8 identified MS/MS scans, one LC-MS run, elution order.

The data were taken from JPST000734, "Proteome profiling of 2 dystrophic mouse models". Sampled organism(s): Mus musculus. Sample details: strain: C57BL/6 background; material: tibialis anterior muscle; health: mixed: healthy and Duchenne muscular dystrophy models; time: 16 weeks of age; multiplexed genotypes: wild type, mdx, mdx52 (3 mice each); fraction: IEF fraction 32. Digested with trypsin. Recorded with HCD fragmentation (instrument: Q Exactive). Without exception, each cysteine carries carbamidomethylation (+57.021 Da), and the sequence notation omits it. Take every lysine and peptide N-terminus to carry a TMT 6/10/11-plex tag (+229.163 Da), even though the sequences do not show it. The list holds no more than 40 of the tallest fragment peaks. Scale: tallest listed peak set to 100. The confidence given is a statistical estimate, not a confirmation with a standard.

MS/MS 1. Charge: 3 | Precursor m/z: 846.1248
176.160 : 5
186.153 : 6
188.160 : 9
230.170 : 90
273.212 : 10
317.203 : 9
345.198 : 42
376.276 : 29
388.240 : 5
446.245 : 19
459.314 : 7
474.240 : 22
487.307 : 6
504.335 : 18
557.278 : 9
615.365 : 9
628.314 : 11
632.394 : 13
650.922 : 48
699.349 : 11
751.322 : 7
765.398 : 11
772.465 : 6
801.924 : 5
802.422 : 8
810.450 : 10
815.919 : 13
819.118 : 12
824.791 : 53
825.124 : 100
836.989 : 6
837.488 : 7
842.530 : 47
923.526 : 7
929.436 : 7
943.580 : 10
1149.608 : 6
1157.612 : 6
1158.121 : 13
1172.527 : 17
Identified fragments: 376.276: y1 +K, 504.335: y2 +Q, 632.394: y3 +Q, 842.530: y5 +PL, 943.580: y6 +T, 650.922: y7(2+) +K, 772.465: y9(2+) +QD, 836.989: y10(2+) +E, 345.198: b1 +D, 474.240: b2 +Q[+0.9840], 487.307: y2-17, 615.365: y3-17, 557.278: b3-64, 628.314: b4-64, 699.349: b5-64, 1172.527: b9-64, 317.203: a1, 446.245: a2, 824.791: prec-64(3+), 230.170: tag ion, 825.124: prec-64(3+) isotope, 837.488: y10(2+) isotope
Candidates, best first:
  DQ[+0.9840]M[+15.9949]AATEQDKTPLQQK, 0.98
Calculated monoisotopic mass: 2535.3459 Da | Precursor error: +2.6 ppm | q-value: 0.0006

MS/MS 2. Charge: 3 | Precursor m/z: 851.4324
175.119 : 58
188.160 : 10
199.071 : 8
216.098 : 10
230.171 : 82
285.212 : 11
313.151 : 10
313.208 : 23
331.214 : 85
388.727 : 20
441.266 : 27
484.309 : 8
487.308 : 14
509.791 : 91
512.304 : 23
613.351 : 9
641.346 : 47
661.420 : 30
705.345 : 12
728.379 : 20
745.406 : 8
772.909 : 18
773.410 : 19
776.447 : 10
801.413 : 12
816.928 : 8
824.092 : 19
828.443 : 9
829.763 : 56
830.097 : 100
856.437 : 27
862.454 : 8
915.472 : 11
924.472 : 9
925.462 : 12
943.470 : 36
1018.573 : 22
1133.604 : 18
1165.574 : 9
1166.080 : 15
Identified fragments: 175.119: y1 +R, 661.420: y3 +KE, 331.214: y3(2+), 776.447: y4 +D, 388.727: y4(2+), 1018.573: y6 +LE, 509.791: y6(2+), 1133.604: y7 +D, 772.909: y11(2+), 705.345: b4, 441.266: b2-64, 512.304: b3-64, 641.346: b4-64, 728.379: b5-64, 856.437: b6-64, 943.470: b7-64, 829.763: prec-64(3+), 313.151: int(QSP), 230.171: tag ion, 773.410: y11(2+) isotope, 830.097: prec-64(3+) isotope
Candidates, best first:
  M[+15.9949]QAESQSPTNVDLEDKER via the M+1 peak, 0.85
Calculated monoisotopic mass: 2550.2637 Da | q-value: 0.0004

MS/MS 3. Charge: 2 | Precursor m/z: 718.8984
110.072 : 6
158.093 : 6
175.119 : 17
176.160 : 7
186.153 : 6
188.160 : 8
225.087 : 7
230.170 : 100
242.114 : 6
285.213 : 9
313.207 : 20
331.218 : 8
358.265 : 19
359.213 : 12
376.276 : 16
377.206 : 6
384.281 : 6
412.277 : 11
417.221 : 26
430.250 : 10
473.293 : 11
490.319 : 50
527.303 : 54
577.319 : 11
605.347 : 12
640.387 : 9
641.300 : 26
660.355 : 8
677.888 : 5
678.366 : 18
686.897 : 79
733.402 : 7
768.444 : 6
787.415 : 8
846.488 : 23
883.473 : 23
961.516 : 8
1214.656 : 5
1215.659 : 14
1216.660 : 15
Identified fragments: 376.276: y1 +K, 490.319: y2 +N, 605.347: y3 +N[+0.9840], 733.402: y4 +Q, 846.488: y5 +L, 961.516: y6 +D, 377.206: b1 +M[+15.9949], 358.265: y1-18, 473.293: y2-17, 412.277: b2-64, 527.303: b3-64, 640.387: b4-64, 768.444: b5-64, 883.473: b6-64, 686.897: prec-64(2+), 230.170: tag ion
Candidates, best first:
  M[+15.9949]VDLQN[+0.9840]NK, 0.99
Calculated monoisotopic mass: 1435.7747 Da | Precursor error: +5.3 ppm | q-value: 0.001

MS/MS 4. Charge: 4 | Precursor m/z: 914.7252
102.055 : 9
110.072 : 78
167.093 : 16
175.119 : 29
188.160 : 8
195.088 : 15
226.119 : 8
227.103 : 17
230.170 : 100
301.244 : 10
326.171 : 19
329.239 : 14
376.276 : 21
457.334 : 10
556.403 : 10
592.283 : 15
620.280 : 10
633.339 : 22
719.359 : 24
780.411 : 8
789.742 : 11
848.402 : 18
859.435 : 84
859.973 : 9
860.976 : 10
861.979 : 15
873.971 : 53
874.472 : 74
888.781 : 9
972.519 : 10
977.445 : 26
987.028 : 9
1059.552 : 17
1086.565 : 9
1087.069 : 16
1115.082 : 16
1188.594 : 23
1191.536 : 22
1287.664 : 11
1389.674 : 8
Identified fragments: 175.119: y1 +R, 633.339: y5, 859.435: y7 +PE, 972.519: y8 +I, 1059.552: y9 +S, 1188.594: y10 +E, 1287.664: y11 +V, 329.239: b1 +V, 719.359: b4 +CTE, 848.402: b5 +E, 977.445: b6 +E, 1191.536: b8 +VD, 1389.674: b10 +VV, 873.971: b11(2+) +K, 1086.565: b15(2+), 1115.082: b16(2+) +G, 301.244: a1, 167.093: int(GH-28), 195.088: int(GH), 226.119: int(PQ), 227.103: int(PE), 326.171: int(PEV), 457.334: int(VK), 556.403: int(VVK), 620.280: int(PQAEGH), 102.055: imm. E, 110.072: imm. H, 230.170: tag ion, 874.472: b11(2+) isotope, 1087.069: b15(2+) isotope
Candidates, best first:
  VCTEEEVDVVKPQAEGHVESIPEVVMER via the M+3 peak, 0.99
Calculated monoisotopic mass: 3651.8530 Da | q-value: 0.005

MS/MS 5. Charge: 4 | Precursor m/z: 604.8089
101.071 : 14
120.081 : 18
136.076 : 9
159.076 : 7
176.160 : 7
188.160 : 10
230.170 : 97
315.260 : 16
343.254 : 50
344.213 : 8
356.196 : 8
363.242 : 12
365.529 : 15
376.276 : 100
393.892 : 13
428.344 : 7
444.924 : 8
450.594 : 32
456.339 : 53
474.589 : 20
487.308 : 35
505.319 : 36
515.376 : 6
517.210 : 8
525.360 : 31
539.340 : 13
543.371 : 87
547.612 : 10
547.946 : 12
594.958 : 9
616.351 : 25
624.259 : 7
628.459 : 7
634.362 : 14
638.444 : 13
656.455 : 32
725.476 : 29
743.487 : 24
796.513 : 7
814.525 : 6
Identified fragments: 376.276: y1 +K, 505.319: y2 +E, 634.362: y3 +E, 624.259: y8(2+), 343.254: b1 +L, 456.339: b2 +I, 543.371: b3 +S, 656.455: b4 +L, 743.487: b5 +S, 814.525: b6 +A, 487.308: y2-18, 616.351: y3-18, 525.360: b3-18, 638.444: b4-18, 725.476: b5-18, 796.513: b6-18, 315.260: a1, 428.344: a2, 515.376: a3, 628.459: a4, 159.076: int(SA), 356.196: int(QNL), 101.071: imm. Q, 230.170: tag ion
Candidates, best first:
  LISLSAQNLVDCSNEEK with a calcium ion in place of two protons (+37.947 Da); the site is not settled, 0.90

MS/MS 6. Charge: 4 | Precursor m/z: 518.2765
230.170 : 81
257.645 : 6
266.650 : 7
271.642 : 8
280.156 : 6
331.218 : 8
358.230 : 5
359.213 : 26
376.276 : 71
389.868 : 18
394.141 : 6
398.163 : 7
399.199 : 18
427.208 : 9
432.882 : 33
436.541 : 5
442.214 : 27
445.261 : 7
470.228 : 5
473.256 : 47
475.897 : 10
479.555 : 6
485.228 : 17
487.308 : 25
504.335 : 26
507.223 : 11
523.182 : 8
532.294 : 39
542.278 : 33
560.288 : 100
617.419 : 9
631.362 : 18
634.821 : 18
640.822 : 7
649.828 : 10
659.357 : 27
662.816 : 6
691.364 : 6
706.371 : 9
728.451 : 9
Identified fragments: 376.276: y1 +K, 504.335: y2 +Q, 617.419: y3 +L, 649.828: y9(2+), 706.371: y10(2+) +L, 359.213: b1 +E, 473.256: b2 +N, 560.288: b3 +S, 659.357: b4 +V, 487.308: y2-17, 728.451: y4-18, 640.822: y9-18(2+), 542.278: b3-18, 331.218: a1, 445.261: a2, 532.294: a3, 631.362: a4, 230.170: tag ion
Candidates, best first:
  ENSVLGSIQEELQK plus a calcium ion in place of two protons (+37.947 Da), site not determined, 0.90

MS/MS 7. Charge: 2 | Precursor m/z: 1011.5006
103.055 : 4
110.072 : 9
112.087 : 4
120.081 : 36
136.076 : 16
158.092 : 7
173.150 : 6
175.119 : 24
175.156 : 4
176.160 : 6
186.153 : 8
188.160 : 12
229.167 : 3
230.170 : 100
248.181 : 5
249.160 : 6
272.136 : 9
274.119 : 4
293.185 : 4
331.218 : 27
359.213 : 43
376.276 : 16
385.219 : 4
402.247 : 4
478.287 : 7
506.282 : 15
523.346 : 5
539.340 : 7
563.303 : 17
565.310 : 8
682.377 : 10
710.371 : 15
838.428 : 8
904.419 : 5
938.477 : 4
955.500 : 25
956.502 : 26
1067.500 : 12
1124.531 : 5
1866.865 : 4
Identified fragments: 175.119: y1 +R, 402.247: y3 +IN, 565.310: y4 +Y, 955.500: y8, 359.213: b1 +E, 506.282: b2 +F, 563.303: b3 +G, 710.371: b4 +F, 838.428: b5 +Q, 1067.500: b7 +NN[+0.9840], 1124.531: b8 +G, 158.092: y1-17, 272.136: y2-17, 385.219: y3-17, 938.477: y8-17, 331.218: a1, 478.287: a2, 682.377: a4, 112.087: imm. R-17, 120.081: imm. F, 136.076: imm. Y, 230.170: tag ion, 956.502: y8 isotope
Candidates, best first:
  EFGFQNN[+0.9840]GFSVYINR, 0.98
Calculated monoisotopic mass: 2020.9846 Da | Precursor error: +1.0 ppm

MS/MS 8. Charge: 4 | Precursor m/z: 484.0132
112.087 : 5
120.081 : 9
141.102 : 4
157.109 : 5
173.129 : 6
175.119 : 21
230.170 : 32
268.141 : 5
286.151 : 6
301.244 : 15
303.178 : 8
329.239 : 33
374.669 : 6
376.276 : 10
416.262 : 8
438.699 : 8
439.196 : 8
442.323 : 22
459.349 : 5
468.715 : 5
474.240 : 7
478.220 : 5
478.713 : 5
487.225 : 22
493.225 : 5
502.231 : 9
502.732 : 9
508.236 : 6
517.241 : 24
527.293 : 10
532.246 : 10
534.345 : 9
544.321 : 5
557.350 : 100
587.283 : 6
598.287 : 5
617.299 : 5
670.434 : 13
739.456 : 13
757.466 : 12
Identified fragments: 175.119: y1 +R, 303.178: y2 +Q, 416.262: y3 +I, 544.321: y4 +Q, 532.246: y9(2+), 329.239: b1 +V, 442.323: b2 +L, 557.350: b3 +D, 670.434: b4 +I, 757.466: b5 +S, 157.109: y1-18, 286.151: y2-17, 527.293: y4-17, 439.196: y7-18(2+), 739.456: b5-18, 301.244: a1, 112.087: imm. R-17, 230.170: tag ion
Candidates, best first:
  VLDISIPASPEQIQR + a calcium ion in place of two protons (+37.947 Da) (site open), 0.90